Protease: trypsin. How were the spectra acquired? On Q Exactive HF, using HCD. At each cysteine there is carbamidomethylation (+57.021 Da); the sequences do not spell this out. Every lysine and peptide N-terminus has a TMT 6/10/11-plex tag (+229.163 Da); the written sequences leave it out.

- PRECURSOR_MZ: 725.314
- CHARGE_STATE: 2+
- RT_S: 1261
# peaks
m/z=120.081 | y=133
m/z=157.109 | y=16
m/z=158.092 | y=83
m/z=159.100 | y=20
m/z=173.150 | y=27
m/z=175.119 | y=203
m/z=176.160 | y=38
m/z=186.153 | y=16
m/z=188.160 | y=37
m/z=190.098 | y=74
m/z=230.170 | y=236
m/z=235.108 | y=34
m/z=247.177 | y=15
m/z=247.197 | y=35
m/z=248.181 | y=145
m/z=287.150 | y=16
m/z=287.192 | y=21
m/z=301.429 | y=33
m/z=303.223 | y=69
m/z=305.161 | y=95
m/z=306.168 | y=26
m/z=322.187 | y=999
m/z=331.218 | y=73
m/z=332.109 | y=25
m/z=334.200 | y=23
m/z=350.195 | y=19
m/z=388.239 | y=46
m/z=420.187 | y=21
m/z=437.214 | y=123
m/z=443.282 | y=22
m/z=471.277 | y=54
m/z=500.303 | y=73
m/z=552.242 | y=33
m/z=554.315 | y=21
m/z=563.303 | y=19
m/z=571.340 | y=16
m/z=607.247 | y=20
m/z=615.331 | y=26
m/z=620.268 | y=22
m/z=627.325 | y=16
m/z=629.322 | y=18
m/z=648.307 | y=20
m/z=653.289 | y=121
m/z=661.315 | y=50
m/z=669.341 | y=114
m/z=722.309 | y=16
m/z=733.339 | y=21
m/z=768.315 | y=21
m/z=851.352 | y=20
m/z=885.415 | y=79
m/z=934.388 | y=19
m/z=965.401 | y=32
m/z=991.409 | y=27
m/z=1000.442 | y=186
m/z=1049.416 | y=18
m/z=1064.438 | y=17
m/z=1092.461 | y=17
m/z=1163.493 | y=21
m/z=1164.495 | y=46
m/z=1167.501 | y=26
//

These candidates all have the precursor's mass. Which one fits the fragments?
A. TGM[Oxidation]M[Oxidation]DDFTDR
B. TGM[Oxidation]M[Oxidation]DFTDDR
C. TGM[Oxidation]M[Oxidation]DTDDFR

TGM[Oxidation]M[Oxidation]DTDDFR, choice C. For the b and y ions, the match counts are 5 for A, 5 for B and 8 for C.

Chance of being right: 99%
Marked peaks: 120.081 (Imm-F), 157.109 (y1-H2O), 158.092 (y1-NH3), 175.119 (y1), 230.170 (tag ion), 303.223 (a1), 305.161 (y2-NH3), 322.187 (y2), 331.218 (b1), 332.109 (internal DTD), 388.239 (b2), 420.187 (y3-NH3), 437.214 (y3), 471.277 (b3-CH4SO), 552.242 (y4), 653.289 (y5), 733.339 (b5-CH4SO), 768.315 (y6), 851.352 (y7-CH4SO), 1064.438 (b8-CH4SO)